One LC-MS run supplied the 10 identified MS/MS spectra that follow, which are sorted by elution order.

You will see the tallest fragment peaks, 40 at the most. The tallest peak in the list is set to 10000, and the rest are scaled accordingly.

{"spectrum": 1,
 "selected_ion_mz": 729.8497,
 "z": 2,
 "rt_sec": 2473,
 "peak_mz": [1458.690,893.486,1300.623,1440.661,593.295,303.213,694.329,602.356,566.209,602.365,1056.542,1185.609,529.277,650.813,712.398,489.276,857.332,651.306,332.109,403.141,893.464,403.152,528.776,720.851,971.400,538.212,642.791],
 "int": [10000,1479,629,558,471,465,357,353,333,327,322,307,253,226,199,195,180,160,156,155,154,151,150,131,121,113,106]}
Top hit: ASDEYYQLADKR
P(correct): 0.99
Modifications: none; Error: +4.2 ppm; Intensity explained: 90%; Bonds covered: 9 of 11
Interpreted peaks: 303.213 is y2 | 332.109 is internal SDE | 403.141 is b4 | 489.276 is y4 | 528.776 is y8 2+ | 538.212 is a5 | 566.209 is b5 | 593.295 is y9 2+ | 602.365 is y5 | 642.791 is b11 2+ | 650.813 is y10 2+ | 694.329 is y11 2+ | 712.398 is y6-H2O | 720.851 is precursor-H2O 2+ | 857.332 is b7 | 893.486 is y7 | 1056.542 is y8 | 1185.609 is y9 | 1300.623 is y10 | 1458.690 is precursor

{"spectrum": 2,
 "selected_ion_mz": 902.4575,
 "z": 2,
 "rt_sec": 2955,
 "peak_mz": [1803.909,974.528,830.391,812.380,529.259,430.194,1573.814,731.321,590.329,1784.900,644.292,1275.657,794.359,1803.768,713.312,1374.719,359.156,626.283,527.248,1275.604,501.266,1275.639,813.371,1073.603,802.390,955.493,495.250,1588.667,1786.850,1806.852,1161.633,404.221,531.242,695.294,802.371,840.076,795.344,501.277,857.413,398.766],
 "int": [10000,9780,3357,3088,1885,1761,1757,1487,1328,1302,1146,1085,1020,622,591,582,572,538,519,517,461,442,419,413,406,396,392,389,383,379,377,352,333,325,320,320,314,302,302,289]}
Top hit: TEQAVDSVPSTVSVQTR
P(correct): 0.99
Modifications: none; Error: -0.3 ppm; Intensity explained: 82%; Bonds covered: 9 of 16
Interpreted peaks: 359.156 is b3 | 404.221 is y3 | 430.194 is b4 | 501.266 is a5 | 529.259 is b5 | 590.329 is y5 | 626.283 is b6-H2O | 644.292 is b6 | 713.312 is b7-H2O | 731.321 is b7 | 802.390 is a8 | 812.380 is b8-H2O | 813.371 is b8-NH3 | 830.391 is b8 | 974.528 is y9 | 1073.603 is y10 | 1275.657 is y12 | 1374.719 is y13 | 1573.814 is y15 | 1803.909 is precursor

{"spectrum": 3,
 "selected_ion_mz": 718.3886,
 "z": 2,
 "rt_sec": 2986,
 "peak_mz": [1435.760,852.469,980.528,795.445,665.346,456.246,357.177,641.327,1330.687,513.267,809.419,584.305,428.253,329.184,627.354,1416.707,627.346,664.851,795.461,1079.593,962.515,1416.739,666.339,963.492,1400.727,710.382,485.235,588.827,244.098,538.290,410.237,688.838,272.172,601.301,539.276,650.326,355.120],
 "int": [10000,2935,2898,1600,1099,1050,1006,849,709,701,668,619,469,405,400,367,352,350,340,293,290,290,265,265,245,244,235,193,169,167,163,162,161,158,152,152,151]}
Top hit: AGDLVQGPALQNPR
P(correct): 0.90
Modifications: none; Error: +3.3 ppm; Intensity explained: 77%; Bonds covered: 6 of 13
Interpreted peaks: 272.172 is y2 | 329.184 is a4 | 357.177 is b4 | 410.237 is internal PALQ | 428.253 is a5 | 456.246 is b5 | 584.305 is b6 | 627.354 is y5 | 641.327 is b7 | 795.445 is y7 | 809.419 is b9 | 852.469 is y8 | 980.528 is y9 | 1079.593 is y10 | 1435.760 is precursor

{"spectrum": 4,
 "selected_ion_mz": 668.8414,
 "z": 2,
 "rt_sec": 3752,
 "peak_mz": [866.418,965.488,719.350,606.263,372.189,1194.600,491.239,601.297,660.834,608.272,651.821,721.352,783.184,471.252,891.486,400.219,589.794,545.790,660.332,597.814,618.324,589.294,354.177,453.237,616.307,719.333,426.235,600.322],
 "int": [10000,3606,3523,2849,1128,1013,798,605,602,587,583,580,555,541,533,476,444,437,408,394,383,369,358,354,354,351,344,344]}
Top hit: AATQVFIDAMNR
P(correct): 0.99
Modifications: none; Error: +5.8 ppm; Intensity explained: 78%; Bonds covered: 6 of 11
Interpreted peaks: 354.177 is b4-H2O | 372.189 is b4 | 400.219 is internal ATQV | 471.252 is b5 | 491.239 is y4 | 601.297 is b6-NH3 | 606.263 is y5 | 618.324 is b6 | 719.350 is y6 | 866.418 is y7 | 965.488 is y8 | 1194.600 is y10

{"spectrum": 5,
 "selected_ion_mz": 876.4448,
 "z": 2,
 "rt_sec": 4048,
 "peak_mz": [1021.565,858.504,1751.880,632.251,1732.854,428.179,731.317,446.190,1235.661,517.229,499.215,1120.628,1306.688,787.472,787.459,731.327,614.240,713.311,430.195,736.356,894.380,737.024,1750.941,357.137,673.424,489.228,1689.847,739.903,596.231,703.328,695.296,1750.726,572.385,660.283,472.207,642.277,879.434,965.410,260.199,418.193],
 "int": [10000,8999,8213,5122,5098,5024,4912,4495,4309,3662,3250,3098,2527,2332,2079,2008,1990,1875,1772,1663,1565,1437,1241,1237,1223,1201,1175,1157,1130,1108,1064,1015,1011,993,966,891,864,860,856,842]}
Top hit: SDATAADVYANTQAILK
P(correct): 0.99
Modifications: none; Error: +0.7 ppm; Intensity explained: 78%; Bonds covered: 10 of 16
Interpreted peaks: 260.199 is y2 | 357.137 is b4-H2O | 418.193 is a5 | 428.179 is b5-H2O | 446.190 is b5 | 489.228 is a6 | 499.215 is b6-H2O | 517.229 is b6 | 572.385 is y5 | 614.240 is b7-H2O | 632.251 is b7 | 673.424 is y6 | 703.328 is a8 | 713.311 is b8-H2O | 731.317 is b8 | 739.903 is y14 2+ | 787.472 is y7 | 858.504 is y8 | 894.380 is b9 | 965.410 is b10 | 1021.565 is y9 | 1120.628 is y10 | 1235.661 is y11 | 1306.688 is y12 | 1751.880 is precursor

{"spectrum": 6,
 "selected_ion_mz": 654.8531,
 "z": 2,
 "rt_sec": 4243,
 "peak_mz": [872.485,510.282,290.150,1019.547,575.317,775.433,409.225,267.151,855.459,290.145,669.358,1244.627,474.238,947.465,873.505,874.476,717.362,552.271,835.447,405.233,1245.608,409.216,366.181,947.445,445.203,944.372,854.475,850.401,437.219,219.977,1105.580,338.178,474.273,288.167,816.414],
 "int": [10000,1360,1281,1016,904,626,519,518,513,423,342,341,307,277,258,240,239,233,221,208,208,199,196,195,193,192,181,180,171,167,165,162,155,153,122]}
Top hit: AAFFPSITGNVGK
P(correct): 0.99
Modifications: none; Error: +3.3 ppm; Intensity explained: 77%; Bonds covered: 6 of 12
Interpreted peaks: 290.150 is b3 | 366.181 is internal AFF | 409.225 is a4 | 437.219 is b4 | 474.273 is y5 | 510.282 is y10 2+ | 575.317 is y6 | 775.433 is y8 | 835.447 is b8 | 854.475 is y9-H2O | 855.459 is y9-NH3 | 872.485 is y9 | 1019.547 is y10 | 1105.580 is b11

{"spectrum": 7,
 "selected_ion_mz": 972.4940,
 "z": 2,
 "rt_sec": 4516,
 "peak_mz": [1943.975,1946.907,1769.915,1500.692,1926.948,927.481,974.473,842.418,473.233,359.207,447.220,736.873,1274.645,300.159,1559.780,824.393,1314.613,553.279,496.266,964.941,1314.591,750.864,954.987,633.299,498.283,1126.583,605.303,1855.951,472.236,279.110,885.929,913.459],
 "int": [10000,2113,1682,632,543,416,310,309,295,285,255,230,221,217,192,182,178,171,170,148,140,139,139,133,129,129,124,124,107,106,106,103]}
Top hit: SSPLSQAFAQNFLGHSPR
P(correct): 0.90
Modifications: none; Error: +4.4 ppm; Intensity explained: 67%; Bonds covered: 8 of 17
Interpreted peaks: 359.207 is y3 | 472.236 is b5 | 496.266 is y4 | 553.279 is y5 | 736.873 is y13 2+ | 927.481 is y8 | 1126.583 is y10 | 1559.780 is y14 | 1769.915 is y16 | 1943.975 is precursor

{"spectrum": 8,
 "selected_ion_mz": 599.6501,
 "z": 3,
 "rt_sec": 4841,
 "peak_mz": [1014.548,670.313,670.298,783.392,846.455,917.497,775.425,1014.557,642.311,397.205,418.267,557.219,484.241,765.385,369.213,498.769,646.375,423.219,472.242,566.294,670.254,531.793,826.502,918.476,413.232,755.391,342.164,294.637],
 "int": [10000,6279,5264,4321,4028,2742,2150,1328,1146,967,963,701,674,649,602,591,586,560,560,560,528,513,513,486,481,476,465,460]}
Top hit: DPALSDALPAAEDIASIK
P(correct): 0.99
Modifications: none; Error: +4.5 ppm; Intensity explained: 72%; Bonds covered: 9 of 17
Interpreted peaks: 369.213 is a4 | 397.205 is b4 | 418.267 is y4 | 484.241 is b5 | 498.769 is y10-H2O 2+ | 642.311 is a7 | 646.375 is y6 | 670.298 is b7 | 755.391 is a8 | 765.385 is b8-H2O | 775.425 is y7 | 783.392 is b8 | 846.455 is y8 | 917.497 is y9 | 1014.548 is y10

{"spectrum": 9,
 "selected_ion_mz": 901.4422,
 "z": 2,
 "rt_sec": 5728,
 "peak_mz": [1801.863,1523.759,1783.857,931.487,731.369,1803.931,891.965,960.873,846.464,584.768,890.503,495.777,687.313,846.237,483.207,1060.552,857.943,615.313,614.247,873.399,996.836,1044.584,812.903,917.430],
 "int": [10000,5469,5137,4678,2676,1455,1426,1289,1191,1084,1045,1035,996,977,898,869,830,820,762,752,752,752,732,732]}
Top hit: MFFGMGSLSLGELAGER
P(correct): 0.90
Modifications: none; Error: +8.9 ppm; Intensity explained: 53%; Bonds covered: 5 of 16
Interpreted peaks: 483.207 is b4 | 614.247 is b5 | 731.369 is y7 | 931.487 is y9 | 1523.759 is y15 | 1801.863 is precursor

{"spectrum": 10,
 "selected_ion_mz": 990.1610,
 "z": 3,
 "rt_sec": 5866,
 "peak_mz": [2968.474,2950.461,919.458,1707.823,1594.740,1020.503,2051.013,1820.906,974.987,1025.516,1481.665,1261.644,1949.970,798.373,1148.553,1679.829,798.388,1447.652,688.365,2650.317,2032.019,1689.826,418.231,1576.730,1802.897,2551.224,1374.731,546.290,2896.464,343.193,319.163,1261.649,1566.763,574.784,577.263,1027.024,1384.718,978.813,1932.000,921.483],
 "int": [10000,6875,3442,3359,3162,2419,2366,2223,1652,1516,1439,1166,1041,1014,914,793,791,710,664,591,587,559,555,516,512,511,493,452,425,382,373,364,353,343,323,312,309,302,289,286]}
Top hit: DDKFAFSDQALDQLILQTPEFQVDGK
P(correct): 0.90
Modifications: none; Error: +3.7 ppm; Intensity explained: 70%; Bonds covered: 10 of 25
Interpreted peaks: 319.163 is y3 | 418.231 is y4 | 546.290 is y5 | 574.784 is y10 2+ | 577.263 is b5 | 919.458 is y8 | 974.987 is b17 2+ | 1020.503 is y9 | 1025.516 is b18 2+ | 1148.553 is y10 | 1261.644 is y11 | 1374.731 is y12 | 1481.665 is b13 | 1576.730 is b14-H2O | 1594.740 is b14 | 1679.829 is a15 | 1689.826 is b15-H2O | 1707.823 is b15 | 1802.897 is b16-H2O | 1820.906 is b16 | 2032.019 is b18-H2O | 2551.224 is b22 | 2650.317 is b23 | 2968.474 is precursor

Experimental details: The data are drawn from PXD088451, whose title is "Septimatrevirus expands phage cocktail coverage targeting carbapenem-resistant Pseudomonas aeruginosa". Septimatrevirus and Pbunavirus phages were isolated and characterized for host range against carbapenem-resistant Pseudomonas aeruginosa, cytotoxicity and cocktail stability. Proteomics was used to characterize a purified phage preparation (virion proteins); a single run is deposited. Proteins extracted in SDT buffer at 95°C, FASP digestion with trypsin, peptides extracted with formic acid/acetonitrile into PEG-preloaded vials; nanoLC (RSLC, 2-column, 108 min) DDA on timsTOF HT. The enzyme used for digestion was trypsin. Spectra were acquired on timsTOF HT.